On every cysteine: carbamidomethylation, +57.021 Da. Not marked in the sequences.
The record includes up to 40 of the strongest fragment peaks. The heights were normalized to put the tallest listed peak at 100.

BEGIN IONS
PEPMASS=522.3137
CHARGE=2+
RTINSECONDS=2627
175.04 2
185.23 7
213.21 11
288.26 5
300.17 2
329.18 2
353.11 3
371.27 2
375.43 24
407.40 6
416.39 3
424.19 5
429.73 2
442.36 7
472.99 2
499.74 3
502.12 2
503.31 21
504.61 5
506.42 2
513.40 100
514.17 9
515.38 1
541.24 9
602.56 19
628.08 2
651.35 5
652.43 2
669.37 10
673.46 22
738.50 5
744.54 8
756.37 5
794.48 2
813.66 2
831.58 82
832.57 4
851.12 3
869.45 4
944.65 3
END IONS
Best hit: VLSAAVQSLR, probability 0.99
PTMs: none; Calculated mass: 1042.6135 Da; Precursor mass error: -0.6 ppm; Residues whose order the peaks leave open: none
Assigned peaks:
m/z 288.26: y2
m/z 375.43: y3
m/z 503.31: y4
m/z 602.56: y5
m/z 673.46: y6
m/z 744.54: y7
m/z 831.58: y8
m/z 416.39: y8²⁺
m/z 944.65: y9
m/z 213.21: b2
m/z 442.36: b5
m/z 541.24: b6
m/z 669.37: b7
m/z 756.37: b8
m/z 869.45: b9
m/z 407.40: y8-H2O²⁺
m/z 353.11: b4-H2O
m/z 424.19: b5-H2O
m/z 651.35: b7-H2O
m/z 738.50: b8-H2O
m/z 185.23: a2
m/z 513.40: precursor-H2O²⁺
m/z 832.57: y8 isotope

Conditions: Species of origin: Oncorhynchus mykiss. Eggs bead-pulverized in 1% SDS; 100 µg protein run briefly into SDS-PAGE, lanes cut, reduced, alkylated, trypsin in-gel digested; nanoLC C18 60 min gradient, Orbitrap top-4 data-dependent acquisition. enzyme=trypsin. MS instrument: LTQ Orbitrap Elite | fragmentation: CID. MS2 resolution: low (0.5 m/z tolerance).